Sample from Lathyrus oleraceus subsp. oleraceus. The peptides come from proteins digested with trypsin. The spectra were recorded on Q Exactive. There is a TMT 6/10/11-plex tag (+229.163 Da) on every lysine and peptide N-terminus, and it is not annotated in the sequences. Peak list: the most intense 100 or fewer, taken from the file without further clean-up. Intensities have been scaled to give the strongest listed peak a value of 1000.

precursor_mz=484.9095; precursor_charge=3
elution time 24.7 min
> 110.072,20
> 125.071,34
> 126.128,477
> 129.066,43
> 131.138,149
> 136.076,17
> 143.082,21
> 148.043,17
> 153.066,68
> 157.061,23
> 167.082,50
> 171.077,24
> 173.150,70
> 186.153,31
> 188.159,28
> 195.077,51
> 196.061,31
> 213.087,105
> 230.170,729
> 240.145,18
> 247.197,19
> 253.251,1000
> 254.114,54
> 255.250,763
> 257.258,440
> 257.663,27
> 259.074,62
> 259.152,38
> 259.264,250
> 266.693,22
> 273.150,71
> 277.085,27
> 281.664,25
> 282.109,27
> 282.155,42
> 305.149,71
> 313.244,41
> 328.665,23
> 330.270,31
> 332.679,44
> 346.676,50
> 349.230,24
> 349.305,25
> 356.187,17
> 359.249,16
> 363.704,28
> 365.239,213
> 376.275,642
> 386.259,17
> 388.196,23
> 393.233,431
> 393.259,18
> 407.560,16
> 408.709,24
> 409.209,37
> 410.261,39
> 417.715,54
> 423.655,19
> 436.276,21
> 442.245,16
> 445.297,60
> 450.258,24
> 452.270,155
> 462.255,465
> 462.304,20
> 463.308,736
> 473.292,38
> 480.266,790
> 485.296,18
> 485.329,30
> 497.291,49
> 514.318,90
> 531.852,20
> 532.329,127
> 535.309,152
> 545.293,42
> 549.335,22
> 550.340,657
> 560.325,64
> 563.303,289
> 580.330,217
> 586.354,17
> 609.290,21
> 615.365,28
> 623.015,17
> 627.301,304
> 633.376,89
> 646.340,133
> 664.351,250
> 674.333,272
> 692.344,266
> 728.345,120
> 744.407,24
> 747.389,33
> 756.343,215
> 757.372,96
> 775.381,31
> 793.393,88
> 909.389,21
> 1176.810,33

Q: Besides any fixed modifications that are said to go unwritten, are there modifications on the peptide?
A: Yep: oxidation on M3 and oxidation on M5.

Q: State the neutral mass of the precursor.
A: 1451.707 Da. Working: subtract the proton mass 1.00728 from the m/z, then multiply by 3.

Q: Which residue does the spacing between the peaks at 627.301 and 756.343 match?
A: The distance between the peaks is 129.042, which fits the residue mass of glutamate (E), 129.043.

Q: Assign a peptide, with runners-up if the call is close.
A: YSM(ox)EM(ox)SSK
Conf.: 99%

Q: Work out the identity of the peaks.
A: 126.128 = reporter, 131.138 = reporter, 136.076 = Imm-Y, 230.170 = whole tag, 359.249 = y1-NH3, 365.239 = a1, 376.275 = y1, 393.233 = b1, 445.297 = y2-H2O, 452.270 = a2, 462.255 = b2-H2O, 463.308 = y2, 480.266 = b2, 532.329 = y3-H2O, 550.340 = y3, 563.303 = b3-CH4SO, 609.290 = b3-H2O, 627.301 = b3, 633.376 = y4-CH4SO, 692.344 = b4-CH4SO, 728.345 = a4, 756.343 = b4

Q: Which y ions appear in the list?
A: y1, y2 and y3.

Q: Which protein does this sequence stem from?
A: Seed linoleate 9S-lipoxygenase-3 (LOX1.3, P09918, Pisum sativum), residues 585 to 592 (not unique: other genes encoding it, 1).